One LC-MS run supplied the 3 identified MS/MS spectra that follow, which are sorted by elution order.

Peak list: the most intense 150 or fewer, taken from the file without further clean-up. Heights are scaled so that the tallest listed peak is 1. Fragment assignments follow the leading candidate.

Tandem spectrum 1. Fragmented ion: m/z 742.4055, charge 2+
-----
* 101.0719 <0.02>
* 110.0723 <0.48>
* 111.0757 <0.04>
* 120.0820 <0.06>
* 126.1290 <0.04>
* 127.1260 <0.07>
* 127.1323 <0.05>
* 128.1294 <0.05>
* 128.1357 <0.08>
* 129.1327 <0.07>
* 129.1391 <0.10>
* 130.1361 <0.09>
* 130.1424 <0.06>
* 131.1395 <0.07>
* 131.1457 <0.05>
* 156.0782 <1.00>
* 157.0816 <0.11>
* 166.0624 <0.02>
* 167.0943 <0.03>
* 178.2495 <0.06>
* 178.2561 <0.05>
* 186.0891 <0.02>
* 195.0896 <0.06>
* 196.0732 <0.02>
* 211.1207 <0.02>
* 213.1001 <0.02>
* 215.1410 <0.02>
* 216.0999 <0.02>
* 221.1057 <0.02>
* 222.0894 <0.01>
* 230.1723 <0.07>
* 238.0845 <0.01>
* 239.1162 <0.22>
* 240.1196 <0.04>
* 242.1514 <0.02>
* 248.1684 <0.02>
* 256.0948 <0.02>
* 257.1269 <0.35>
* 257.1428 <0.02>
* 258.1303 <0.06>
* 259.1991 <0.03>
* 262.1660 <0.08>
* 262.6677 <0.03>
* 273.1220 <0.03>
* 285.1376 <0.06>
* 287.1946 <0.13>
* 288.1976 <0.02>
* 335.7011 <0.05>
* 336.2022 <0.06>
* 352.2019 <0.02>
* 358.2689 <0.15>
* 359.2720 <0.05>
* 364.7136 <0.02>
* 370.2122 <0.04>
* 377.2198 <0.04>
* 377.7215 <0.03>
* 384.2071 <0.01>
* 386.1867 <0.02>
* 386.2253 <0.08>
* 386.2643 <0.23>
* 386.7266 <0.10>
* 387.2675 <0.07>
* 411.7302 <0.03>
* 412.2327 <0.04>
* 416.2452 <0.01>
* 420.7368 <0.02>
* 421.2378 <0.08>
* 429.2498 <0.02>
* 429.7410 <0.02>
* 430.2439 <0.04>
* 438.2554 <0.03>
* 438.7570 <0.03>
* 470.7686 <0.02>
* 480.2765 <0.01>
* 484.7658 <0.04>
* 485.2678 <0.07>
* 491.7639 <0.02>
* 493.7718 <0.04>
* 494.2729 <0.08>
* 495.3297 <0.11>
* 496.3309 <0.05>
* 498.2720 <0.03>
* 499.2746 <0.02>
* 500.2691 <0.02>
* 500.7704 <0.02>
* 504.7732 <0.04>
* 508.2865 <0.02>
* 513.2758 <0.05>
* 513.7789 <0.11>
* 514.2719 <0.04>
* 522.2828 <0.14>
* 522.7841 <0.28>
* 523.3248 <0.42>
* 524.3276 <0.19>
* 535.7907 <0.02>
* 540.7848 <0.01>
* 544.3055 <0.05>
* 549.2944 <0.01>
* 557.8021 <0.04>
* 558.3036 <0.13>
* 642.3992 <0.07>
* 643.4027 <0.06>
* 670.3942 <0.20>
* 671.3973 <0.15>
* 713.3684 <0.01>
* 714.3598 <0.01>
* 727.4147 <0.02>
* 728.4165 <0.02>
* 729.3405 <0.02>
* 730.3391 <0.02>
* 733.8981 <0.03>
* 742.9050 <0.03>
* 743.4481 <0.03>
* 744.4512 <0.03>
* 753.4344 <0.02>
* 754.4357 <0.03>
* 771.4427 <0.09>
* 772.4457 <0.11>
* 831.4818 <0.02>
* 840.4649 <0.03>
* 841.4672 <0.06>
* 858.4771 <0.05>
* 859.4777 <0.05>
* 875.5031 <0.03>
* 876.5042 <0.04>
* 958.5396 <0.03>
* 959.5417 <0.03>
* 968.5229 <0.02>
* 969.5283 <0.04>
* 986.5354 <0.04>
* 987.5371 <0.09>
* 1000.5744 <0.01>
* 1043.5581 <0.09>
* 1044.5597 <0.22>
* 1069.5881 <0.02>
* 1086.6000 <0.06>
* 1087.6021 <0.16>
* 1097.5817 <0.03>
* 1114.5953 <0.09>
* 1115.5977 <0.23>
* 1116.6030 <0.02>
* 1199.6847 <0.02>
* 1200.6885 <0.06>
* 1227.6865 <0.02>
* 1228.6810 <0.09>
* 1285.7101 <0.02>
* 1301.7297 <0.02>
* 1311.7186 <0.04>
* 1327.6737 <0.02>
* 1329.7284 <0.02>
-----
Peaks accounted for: immonium Q (101.0719), immonium H (110.0723), immonium H 13C (111.0757), immonium F (120.0820), reporter ion (126.1290), reporter ion (127.1260), reporter ion (127.1323), reporter ion (128.1294), reporter ion (128.1357), reporter ion (129.1327), reporter ion (129.1391), reporter ion (130.1361), reporter ion (130.1424), reporter ion (131.1395), reporter ion (131.1457), y1 (156.0782), y1 13C (157.0816), int. QG (186.0891), int. LT (215.1410), int. SQ (216.0999), cleaved tag (230.1723), y2-H2O (239.1162), y2-H2O 13C (240.1196), int. GAL (242.1514), y2 (257.1269), int. HF-CO (257.1428), y2 13C (258.1303), a1 (259.1991), int. SQG (273.1220), int. HF (285.1376), b1 (287.1946), b1 13C (288.1976), y3-H2O (352.2019), a2 (358.2689), a2 13C (359.2720), y3 (370.2122), int. VHF (384.2071), int. HFT (386.1867), b2 (386.2643), b2 13C (387.2675), b6-H2O 2+ (420.7368), b6 2+ (429.7410), b7-H2O 2+ (484.7658), b7 2+ (493.7718), a3 (495.3297), a3 13C (496.3309), y5 (498.2720), b8-H2O 2+ (513.2758), b8 2+ (522.2828), b3 (523.3248), b3 13C (524.3276), b9 2+ (557.8021), a4 (642.3992), a4 13C (643.4027), b4 (670.3942), b4 13C (671.3973), y7 (713.3684), a5 (743.4481), a5 13C (744.4512), b5-H2O (753.4344), b5 (771.4427), b6-H2O (840.4649), b6 (858.4771), b6 13C (859.4777), a7 (958.5396), a7 13C (959.5417), b7-H2O (968.5229), b7 (986.5354), b8 (1043.5581), a9 (1086.6000), b9 (1114.5953), a10 (1199.6847), b10 (1227.6865)
Assignment: (+229.16)-GVHFTSQGALTH - near certain, 99%
Mods: a TMT 6/10/11-plex tag on the N-terminus | Chemical formula: C63[13C]4H103N18[15N]O19 | Calculated mass: 1482.7782 Da | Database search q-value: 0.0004 | Taxon: Desulfitobacterium hafniense | Residues the ladder does not order: none

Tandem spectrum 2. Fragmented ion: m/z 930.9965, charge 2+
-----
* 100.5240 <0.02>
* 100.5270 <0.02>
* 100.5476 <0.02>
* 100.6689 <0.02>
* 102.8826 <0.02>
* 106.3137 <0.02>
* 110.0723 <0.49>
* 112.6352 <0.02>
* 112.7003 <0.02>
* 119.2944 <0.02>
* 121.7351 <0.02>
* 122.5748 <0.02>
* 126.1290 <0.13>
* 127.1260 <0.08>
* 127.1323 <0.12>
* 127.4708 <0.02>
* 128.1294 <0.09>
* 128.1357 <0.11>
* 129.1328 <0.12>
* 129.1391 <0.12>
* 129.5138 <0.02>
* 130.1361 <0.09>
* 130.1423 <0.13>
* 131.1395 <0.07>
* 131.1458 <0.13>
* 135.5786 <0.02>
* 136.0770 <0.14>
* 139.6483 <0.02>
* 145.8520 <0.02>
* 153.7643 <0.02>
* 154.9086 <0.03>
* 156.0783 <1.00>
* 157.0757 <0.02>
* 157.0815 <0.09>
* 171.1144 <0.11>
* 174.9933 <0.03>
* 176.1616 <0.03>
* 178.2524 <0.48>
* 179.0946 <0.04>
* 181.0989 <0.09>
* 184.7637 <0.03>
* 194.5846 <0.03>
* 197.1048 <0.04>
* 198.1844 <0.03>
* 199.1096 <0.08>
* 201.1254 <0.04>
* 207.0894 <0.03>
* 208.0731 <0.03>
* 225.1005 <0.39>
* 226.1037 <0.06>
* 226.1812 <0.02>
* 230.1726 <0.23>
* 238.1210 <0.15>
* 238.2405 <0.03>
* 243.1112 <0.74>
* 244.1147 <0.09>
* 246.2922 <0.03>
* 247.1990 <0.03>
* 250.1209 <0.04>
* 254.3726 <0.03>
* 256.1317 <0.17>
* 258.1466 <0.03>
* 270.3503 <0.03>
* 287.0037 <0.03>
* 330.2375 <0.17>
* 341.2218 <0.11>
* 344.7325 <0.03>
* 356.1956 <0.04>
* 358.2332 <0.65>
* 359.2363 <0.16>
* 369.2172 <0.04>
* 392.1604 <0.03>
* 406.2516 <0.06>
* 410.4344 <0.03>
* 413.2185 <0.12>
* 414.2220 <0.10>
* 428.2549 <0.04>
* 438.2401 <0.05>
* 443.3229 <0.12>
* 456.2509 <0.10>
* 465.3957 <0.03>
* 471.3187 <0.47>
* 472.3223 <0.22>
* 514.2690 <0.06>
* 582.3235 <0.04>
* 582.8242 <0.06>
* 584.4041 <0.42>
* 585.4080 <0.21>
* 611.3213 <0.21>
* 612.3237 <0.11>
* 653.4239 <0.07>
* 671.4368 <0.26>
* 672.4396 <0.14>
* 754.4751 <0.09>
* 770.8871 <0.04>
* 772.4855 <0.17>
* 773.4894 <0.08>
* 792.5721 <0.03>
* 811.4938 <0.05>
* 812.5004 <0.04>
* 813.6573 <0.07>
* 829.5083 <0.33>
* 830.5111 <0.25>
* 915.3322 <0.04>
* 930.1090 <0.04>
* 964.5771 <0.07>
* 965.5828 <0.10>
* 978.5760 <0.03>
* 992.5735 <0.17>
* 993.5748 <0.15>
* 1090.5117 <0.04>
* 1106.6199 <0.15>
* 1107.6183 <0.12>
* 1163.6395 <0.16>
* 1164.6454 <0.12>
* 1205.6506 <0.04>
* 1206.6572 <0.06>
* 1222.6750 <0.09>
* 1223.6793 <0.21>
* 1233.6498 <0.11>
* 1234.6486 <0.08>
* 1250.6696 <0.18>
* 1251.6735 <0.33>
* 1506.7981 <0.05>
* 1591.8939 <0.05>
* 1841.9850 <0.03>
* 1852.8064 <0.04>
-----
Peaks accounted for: immonium H (110.0723), reporter ion (126.1290), reporter ion (127.1260), reporter ion (127.1323), reporter ion (128.1294), reporter ion (128.1357), reporter ion (129.1328), reporter ion (129.1391), reporter ion (130.1361), reporter ion (130.1423), reporter ion (131.1395), reporter ion (131.1458), immonium Y (136.0770), y1 (156.0783), y1 13C (157.0815), int. GL (171.1144), int. PT-H2O (181.0989), int. PT (199.1096), int. LS (201.1254), y2-H2O (225.1005), y2-H2O 13C (226.1037), cleaved tag (230.1726), int. PTG-H2O (238.1210), y2 (243.1112), y2 13C (244.1147), int. PTG (256.1317), int. GLS (258.1466), a1 (330.2375), y3 (356.1956), b1 (358.2332), b1 13C (359.2363), int. PTGL (369.2172), int. GYNG (392.1604), y4 (413.2185), a2 (443.3229), int. PTGLS (456.2509), b2 (471.3187), b2 13C (472.3223), y5 (514.2690), b3 (584.4041), b3 13C (585.4080), y6 (611.3213), y6 13C (612.3237), b4-H2O (653.4239), b4 (671.4368), b4 13C (672.4396), b5-H2O (754.4751), b5 (772.4855), b5 13C (773.4894), b6-H2O (811.4938), b6-H2O 13C (812.5004), b6 (829.5083), b6 13C (830.5111), a7 (964.5771), b7 (992.5735), b7 13C (993.5748), b8 (1106.6199), b8 13C (1107.6183), b9 (1163.6395), b9 13C (1164.6454), a10 (1222.6750), b10-NH3 (1233.6498), b10-NH3 13C (1234.6486), b10 (1250.6696)
Assignment: (+229.16)-QILSTGYNGSPTGLSH - near certain, 99%
Mods: a TMT 6/10/11-plex tag on the N-terminus | Chemical formula: C78[13C]4H130N21[15N]O27 | Calculated mass: 1859.9580 Da | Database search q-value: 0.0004 | Taxon: Desulfitobacterium hafniense | Residues the ladder does not order: none

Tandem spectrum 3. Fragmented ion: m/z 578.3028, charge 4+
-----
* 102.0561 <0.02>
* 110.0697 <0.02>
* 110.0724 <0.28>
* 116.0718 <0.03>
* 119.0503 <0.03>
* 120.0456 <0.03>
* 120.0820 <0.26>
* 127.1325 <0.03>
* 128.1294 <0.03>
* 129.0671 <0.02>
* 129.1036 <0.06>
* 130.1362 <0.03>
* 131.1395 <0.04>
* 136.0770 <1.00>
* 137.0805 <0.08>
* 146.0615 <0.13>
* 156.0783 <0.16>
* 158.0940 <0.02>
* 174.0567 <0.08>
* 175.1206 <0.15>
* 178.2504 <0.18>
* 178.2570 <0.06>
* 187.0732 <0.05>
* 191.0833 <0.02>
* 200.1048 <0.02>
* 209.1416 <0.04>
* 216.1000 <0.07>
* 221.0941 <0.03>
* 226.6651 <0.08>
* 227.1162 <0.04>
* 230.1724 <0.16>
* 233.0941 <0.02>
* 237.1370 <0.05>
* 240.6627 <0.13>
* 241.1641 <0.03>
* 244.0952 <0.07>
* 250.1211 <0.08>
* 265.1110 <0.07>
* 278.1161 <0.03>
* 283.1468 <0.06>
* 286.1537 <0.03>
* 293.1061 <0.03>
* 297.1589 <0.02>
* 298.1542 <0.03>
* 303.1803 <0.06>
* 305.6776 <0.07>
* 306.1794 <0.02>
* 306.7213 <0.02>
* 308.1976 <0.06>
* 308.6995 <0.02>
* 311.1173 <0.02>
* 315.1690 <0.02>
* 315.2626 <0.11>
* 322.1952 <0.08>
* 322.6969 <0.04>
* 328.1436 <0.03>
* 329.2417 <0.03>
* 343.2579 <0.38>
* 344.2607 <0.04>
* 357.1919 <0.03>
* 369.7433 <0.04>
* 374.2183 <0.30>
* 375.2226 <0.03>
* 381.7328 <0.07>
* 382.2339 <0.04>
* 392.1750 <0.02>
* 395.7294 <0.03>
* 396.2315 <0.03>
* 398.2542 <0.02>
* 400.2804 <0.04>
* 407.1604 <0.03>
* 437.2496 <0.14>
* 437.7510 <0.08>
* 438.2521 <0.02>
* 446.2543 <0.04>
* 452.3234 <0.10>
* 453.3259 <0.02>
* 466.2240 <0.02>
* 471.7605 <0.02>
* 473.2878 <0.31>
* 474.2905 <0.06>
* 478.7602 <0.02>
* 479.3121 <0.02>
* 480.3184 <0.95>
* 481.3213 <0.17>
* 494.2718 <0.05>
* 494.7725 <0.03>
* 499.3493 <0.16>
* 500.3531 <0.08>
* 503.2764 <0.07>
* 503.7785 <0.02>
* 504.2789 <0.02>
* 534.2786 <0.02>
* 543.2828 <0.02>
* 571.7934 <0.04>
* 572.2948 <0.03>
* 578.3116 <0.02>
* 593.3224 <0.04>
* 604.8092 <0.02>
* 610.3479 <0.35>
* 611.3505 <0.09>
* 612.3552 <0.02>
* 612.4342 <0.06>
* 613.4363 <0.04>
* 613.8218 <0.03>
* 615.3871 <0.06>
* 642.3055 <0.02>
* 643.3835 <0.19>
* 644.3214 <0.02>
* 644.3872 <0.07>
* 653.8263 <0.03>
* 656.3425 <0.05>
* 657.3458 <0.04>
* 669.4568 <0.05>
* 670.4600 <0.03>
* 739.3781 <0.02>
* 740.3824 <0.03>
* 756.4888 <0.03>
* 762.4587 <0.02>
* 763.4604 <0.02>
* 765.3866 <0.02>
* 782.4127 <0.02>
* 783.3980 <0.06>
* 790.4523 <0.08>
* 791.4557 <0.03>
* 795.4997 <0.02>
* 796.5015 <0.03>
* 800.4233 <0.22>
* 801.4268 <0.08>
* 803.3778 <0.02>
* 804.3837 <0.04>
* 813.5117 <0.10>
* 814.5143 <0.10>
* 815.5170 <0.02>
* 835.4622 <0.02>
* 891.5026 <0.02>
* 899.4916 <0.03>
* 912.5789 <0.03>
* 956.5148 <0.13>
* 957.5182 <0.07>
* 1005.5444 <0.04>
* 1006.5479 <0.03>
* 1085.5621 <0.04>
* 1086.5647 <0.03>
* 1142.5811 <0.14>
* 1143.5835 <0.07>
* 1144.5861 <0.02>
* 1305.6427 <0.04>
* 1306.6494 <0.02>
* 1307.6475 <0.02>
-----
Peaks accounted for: immonium E (102.0561), immonium H (110.0724), immonium F (120.0820), reporter ion (127.1325), reporter ion (128.1294), reporter ion (130.1362), reporter ion (131.1395), immonium Y (136.0770), immonium Y 13C (137.0805), y1-NH3 (158.0940), y1 (175.1206), int. GE (187.0732), int. AQ (200.1048), int. HV-CO (209.1416), int. TN (216.1000), int. YG (221.0941), cleaved tag (230.1724), int. HV (237.1370), b2 2+ (240.6627), b2 2+ 13C (241.1641), int. GEG (244.0952), int. NY-CO (250.1211), int. NY (278.1161), y2-NH3 (286.1537), y2 (303.1803), y5 2+ (305.6776), y5 2+ 13C (306.1794), a1 (315.2626), b3 2+ (322.1952), b3 2+ 13C (322.6969), int. W(+3.99)H (328.1436), b1 (343.2579), b1 13C (344.2607), y3-NH3 (357.1919), y3 (374.2183), y3 13C (375.2226), b4 2+ (395.7294), b4 2+ 13C (396.2315), int. YGEG (407.1604), b5-H2O 2+ (437.2496), b5-H2O 2+ 13C (437.7510), b5-H2O 2+ 13C2 (438.2521), b5 2+ (446.2543), a2 (452.3234), a2 13C (453.3259), y4 (473.2878), y4 13C (474.2905), y8 2+ (478.7602), b2 (480.3184), b2 13C (481.3213), b6-H2O 2+ (494.2718), b6-H2O 2+ 13C (494.7725), b6 2+ (503.2764), b6 2+ 13C (503.7785), b6 2+ 13C2 (504.2789), y9-H2O 2+ (534.2786), y9 2+ (543.2828), y10 2+ (571.7934), y10 2+ 13C (572.2948), y5-NH3 (593.3224), b8-NH3 2+ (604.8092), y5 (610.3479), y5 13C (611.3505), y5 13C2 (612.3552), a3 (615.3871), b3 (643.3835), y11-H2O 2+ (644.3214), b3 13C (644.3872), a4 (762.4587), y6-NH3 (783.3980), b4 (790.4523), b4 13C (791.4557), y6 (800.4233), y6 13C (801.4268), b5 (891.5026), y7 (899.4916), y8 (956.5148), y8 13C (957.5182), b6 (1005.5444), b6 13C (1006.5479), y9 (1085.5621), y9 13C (1086.5647), y10 (1142.5811), y10 13C (1143.5835), y10 13C2 (1144.5861), y11 (1305.6427), y11 13C (1306.6494), y11 13C2 (1307.6475)
Assignment: (+229.16)-IHYFTNYGEGVW(+3.99)HVAQR - very likely, 90%
Mods: a TMT 6/10/11-plex tag on the N-terminus and oxidation to kynurenine on W12 | Chemical formula: C104[13C]4H153N28[15N]O28 | Calculated mass: 2309.1544 Da | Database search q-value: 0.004 | Taxon: Desulfitobacterium hafniense | Residues the ladder does not order: none

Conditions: The material is from Desulfitobacterium hafniense DCB-2. Digest: trypsin. Which instrument and fragmentation? Orbitrap Fusion Lumos and HCD.